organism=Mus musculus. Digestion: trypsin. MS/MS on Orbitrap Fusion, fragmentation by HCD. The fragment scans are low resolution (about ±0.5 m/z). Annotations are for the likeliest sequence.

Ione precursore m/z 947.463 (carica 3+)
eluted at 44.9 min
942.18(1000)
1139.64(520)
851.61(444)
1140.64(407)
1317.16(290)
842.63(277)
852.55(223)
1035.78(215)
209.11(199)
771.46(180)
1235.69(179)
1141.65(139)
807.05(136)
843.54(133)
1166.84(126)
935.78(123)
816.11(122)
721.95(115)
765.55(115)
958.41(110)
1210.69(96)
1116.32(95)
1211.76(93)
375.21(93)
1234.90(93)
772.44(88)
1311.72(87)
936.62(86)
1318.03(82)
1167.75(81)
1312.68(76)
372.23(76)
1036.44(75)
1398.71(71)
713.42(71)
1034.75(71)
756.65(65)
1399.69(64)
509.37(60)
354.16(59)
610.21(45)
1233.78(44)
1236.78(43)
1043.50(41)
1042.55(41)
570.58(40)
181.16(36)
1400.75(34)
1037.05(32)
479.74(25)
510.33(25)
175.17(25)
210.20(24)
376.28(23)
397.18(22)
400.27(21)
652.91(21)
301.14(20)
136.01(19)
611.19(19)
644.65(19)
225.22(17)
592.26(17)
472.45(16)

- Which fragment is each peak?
  136.01 = imm(Y), 175.17 = y1, 181.16 = a2, 209.11 = b2, 354.16 = b3-H2O, 372.23 = b3, 375.21 = y3, 376.28 = y3 M+1, 479.74 = b8^2+, 509.37 = b4, 510.33 = b4 M+1, 592.26 = b5-H2O, 610.21 = b5, 611.19 = b5 M+1, 721.95 = b12^2+, 765.55 = b13^2+, 771.46 = y7, 772.44 = y7 M+1, 807.05 = b14-H2O^2+, 816.11 = b14^2+, 842.63 = b15-H2O^2+, 851.61 = b15^2+, 942.18 = y18^2+, 958.41 = b8, 1034.75 = y20^2+, 1035.78 = b19^2+, 1042.55 = y10, 1116.32 = y21^2+, 1139.64 = y11, 1140.64 = y11 M+1, 1166.84 = y22^2+, 1210.69 = y12, 1233.78 = b23^2+, 1234.90 = y23^2+, 1311.72 = y13, 1312.68 = y13 M+1, 1398.71 = y14, 1399.69 = y14 M+1

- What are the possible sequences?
  HAYHTYGQPYSHSTAPSALPALDSIR 0.98